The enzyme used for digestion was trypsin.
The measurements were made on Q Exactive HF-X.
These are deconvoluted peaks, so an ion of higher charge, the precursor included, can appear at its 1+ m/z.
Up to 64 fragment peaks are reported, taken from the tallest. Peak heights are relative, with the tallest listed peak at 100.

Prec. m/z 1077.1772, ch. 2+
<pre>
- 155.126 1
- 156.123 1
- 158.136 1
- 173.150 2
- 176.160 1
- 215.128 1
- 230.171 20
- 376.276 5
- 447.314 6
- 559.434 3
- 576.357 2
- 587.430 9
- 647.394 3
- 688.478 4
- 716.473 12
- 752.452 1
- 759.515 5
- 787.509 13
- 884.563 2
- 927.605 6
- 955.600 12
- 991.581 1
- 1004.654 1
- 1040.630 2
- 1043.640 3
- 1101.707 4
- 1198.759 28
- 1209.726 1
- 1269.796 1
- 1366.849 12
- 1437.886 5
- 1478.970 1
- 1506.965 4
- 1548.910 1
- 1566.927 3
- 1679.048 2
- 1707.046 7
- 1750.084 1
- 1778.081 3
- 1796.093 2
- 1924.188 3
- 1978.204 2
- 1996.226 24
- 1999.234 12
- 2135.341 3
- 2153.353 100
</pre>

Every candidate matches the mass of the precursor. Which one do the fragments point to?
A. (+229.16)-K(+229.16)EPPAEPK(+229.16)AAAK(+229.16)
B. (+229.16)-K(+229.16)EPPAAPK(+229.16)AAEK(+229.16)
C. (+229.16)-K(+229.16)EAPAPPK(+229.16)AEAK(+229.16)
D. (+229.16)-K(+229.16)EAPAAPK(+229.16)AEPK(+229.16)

Select C ((+229.16)-K(+229.16)EAPAPPK(+229.16)AEAK(+229.16)).

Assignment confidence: 99%
Peak assignments: 2153.353 is prec+, 1198.759 is y7+, 230.171 is whole tag, 787.509 is b3+, 955.600 is b5+, 716.473 is b2+, 1366.849 is y9+, 587.430 is b1+, 1707.046 is b10+, 447.314 is y2+, 927.605 is a5+, 1437.886 is y10+, 376.276 is y1+, 759.515 is a3+, 1101.707 is y6+, 1506.965 is b8+, 688.478 is a2+, 1566.927 is y11+, 1778.081 is b11+, 559.434 is a1+, 647.394 is y4+, 576.357 is y3+, 884.563 is b4+, 1679.048 is a10+, 1269.796 is y8+, 752.452 is int(PPK(+229.16)AE), 1750.084 is a11+, 1548.910 is y11-H2O+, 1478.970 is a8+, 1004.654 is y5+